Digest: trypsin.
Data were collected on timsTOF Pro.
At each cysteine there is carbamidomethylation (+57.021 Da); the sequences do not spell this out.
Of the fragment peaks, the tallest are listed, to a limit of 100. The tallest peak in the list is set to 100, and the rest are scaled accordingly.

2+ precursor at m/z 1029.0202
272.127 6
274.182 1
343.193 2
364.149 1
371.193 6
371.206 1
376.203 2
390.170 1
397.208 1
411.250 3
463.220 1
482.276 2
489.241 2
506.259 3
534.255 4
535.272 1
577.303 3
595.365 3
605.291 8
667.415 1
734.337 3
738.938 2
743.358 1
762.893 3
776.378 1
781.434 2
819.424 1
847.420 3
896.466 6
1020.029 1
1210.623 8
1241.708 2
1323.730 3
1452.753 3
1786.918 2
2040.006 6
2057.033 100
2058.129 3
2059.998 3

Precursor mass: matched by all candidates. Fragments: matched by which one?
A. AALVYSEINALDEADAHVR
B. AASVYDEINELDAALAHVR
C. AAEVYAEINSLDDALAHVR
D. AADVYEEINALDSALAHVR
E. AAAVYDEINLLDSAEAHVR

(C)
Number of matched b and y ions: 3 for A, 4 for B, 14 for C, 4 for D and 3 for E.

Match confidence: very strong, 99%
Identified fragments:
b3	272.127
y2	274.182
int(YAE)	364.149
b4	371.193
y3	411.250
int(AEVY)	463.220
y4	482.276
a5	506.259
b5	534.255
a6	577.303
y5	595.365
b6	605.291
b7	734.337
y7	781.434
a8	819.424
b8	847.420
y8	896.466
p-H2O++	1020.029
y11	1210.623
y13	1452.753
p	2057.033